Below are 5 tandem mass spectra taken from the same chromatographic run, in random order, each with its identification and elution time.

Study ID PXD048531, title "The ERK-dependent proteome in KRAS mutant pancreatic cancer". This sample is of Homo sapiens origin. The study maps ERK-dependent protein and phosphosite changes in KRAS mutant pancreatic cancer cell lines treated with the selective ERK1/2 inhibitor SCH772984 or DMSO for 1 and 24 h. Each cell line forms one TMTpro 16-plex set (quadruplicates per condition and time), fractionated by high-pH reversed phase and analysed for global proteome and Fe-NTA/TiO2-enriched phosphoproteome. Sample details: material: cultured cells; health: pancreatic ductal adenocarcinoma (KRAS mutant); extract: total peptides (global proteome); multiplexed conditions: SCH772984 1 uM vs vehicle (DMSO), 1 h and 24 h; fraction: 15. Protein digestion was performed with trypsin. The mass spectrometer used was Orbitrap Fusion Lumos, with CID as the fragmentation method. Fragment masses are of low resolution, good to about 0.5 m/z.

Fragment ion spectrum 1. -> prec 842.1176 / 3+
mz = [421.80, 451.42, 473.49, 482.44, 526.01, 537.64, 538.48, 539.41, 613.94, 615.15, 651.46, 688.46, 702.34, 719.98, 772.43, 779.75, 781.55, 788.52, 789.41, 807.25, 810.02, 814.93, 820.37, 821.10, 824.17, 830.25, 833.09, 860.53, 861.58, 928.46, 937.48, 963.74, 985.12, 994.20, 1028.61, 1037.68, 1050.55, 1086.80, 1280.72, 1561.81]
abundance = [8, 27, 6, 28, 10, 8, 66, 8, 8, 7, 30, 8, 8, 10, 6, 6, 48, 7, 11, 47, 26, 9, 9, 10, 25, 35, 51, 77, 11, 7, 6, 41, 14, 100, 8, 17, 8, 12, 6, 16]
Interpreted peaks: y_1 (451.42) | y_2 (538.48) | y_3 (651.46) | y_4 (779.75) | y_6 (963.74) | y_6 2+ (482.44) | y_7 (1050.55) | y_7 2+ (526.01) | y_9 (1280.72) | y_11 2+ (719.98) | y_13 2+ (833.09) | b_4 (688.46) | b_5 (789.41) | b_6 (860.53) | b_8 (1086.80) | b_13 (1561.81) | b_13 2+ (781.55) | b_14 2+ (830.25) | b_16 2+ (937.48) | b_17 2+ (994.20) | b_18 2+ (1037.68) | y_13-H2O 2+ (824.17) | b_10-H2O 2+ (613.94) | b_14-H2O 2+ (821.10) | b_16-H2O 2+ (928.46) | b_17-H2O 2+ (985.12) | b_18-H2O 2+ (1028.61) | y_2 13C (539.41) | b_6 13C (861.58)
Top candidate: [TMTpro]-AALQTAPESADDSPSQLSK[TMTpro] (99%)
RT (min): 61.9

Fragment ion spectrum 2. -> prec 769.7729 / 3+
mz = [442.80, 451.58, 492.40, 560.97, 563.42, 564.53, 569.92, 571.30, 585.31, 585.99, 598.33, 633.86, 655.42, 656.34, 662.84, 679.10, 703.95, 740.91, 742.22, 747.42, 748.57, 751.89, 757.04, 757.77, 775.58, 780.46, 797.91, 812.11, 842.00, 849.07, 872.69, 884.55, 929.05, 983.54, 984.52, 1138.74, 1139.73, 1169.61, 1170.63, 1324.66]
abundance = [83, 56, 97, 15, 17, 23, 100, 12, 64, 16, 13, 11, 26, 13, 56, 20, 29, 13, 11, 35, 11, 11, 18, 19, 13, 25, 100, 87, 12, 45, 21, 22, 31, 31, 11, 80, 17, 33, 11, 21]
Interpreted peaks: y_1 (451.58) | y_2 (564.53) | y_8 (1138.74) | y_8 2+ (569.92) | y_9 (1324.66) | b_4 (747.42) | b_5 (884.55) | b_5 2+ (442.80) | b_6 (983.54) | b_6 2+ (492.40) | b_7 (1169.61) | b_7 2+ (585.31) | b_8 2+ (633.86) | b_13 2+ (872.69) | b_14 2+ (929.05) | y_8-H2O 2+ (560.97) | y_9 2+ or b_9 2+ (662.84) | b_4 13C (748.57) | y_8 13C (1139.73) | b_7 13C (1170.63)
Top candidate: [TMTpro]-TEIVHVWPGTDGFLK[TMTpro] (99%)
RT (min): 100.6

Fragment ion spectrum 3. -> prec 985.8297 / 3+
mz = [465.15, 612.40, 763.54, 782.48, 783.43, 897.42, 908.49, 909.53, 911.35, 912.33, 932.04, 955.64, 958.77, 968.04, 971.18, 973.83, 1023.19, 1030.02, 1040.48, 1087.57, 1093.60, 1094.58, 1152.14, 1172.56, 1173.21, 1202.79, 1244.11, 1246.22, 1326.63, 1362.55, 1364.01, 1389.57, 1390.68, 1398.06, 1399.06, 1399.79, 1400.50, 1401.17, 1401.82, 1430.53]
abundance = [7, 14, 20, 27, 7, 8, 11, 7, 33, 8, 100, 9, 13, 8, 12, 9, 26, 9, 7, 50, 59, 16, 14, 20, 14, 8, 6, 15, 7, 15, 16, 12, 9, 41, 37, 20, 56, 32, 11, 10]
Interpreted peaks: y_4 (782.48) | y_5 (897.42) | y_7 (1093.60) | y_8 2+ (763.54) | y_10 2+ (908.49) | y_11 2+ (958.77) | y_12 2+ (1023.19) | y_15 2+ (1172.56) | y_16 2+ (1246.22) | b_1 (465.15) | b_2 (612.40) | b_5 (911.35) | b_6 (1040.48) | b_9 (1430.53) | b_10 2+ (932.04) | b_12 2+ (1030.02) | b_13 2+ (1087.57) | b_14 2+ (1152.14) | b_15 2+ (1202.79) | b_16-H2O 2+ (1244.11) | y_4 13C (783.43) | b_5 13C (912.33) | y_7 13C (1094.58)
Top candidate: [TMTpro]-C[Carbamidomethyl]FPSDETC[Carbamidomethyl]EK[TMTpro]PVDETTK[TMTpro] (99%)
RT (min): 59.1

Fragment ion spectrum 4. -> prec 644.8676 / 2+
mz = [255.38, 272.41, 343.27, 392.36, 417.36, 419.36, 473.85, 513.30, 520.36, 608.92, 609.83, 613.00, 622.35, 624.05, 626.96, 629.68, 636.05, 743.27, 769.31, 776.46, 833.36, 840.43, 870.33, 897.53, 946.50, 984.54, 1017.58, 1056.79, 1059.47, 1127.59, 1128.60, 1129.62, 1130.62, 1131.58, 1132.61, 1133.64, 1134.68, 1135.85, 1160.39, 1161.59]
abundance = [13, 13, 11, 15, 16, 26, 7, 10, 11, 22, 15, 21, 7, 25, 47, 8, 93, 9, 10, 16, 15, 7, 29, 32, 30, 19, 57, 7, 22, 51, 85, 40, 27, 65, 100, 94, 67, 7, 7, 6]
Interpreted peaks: y_3 (343.27) | y_5 (513.30) | y_7 (769.31) | y_8 (840.43) | y_9 (897.53) | b_1 (392.36) | b_3 (520.36) | b_5 (776.46) | b_6 (833.36) | b_7 (946.50) | b_8 (1017.58) | p-H2O 2+ (636.05)
Top candidate: [TMTpro]-SGAQQGLAPR (99%)
RT (min): 19.4

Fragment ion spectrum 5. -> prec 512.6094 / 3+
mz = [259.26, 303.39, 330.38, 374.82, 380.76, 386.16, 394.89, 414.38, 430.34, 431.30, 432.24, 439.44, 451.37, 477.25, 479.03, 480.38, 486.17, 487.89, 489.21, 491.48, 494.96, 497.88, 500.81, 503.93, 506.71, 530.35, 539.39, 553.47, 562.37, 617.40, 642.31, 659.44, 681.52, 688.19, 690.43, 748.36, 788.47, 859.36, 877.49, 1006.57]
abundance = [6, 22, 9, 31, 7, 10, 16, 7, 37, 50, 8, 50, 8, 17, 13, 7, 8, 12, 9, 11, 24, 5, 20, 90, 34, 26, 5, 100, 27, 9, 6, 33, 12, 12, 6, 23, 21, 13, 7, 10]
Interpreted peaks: y_2 (303.39) | y_3 (431.30) | y_4 (530.35) | y_5 (659.44) | y_5 2+ (330.38) | y_6 (788.47) | y_6 2+ (394.89) | y_7 2+ (487.89) | b_2 (491.48) | b_3 (562.37) | b_4 (748.36) | b_4 2+ (374.82) | b_5 (877.49) | b_5 2+ (439.44) | b_6 (1006.57) | b_6 2+ (503.93) | b_7 2+ (553.47) | b_8 2+ (617.40) | b_9 2+ (681.52) | y_3-NH3 (414.38) | y_5-NH3 (642.31) | y_7-H2O 2+ (479.03) | b_5-H2O 2+ (430.34) | b_6-H2O 2+ (494.96) | p-H2O 3+ (506.71) | y_3 13C (432.24)
Top candidate: [TMTpro]-VSAWEEVQQR (99%)
RT (min): 56.6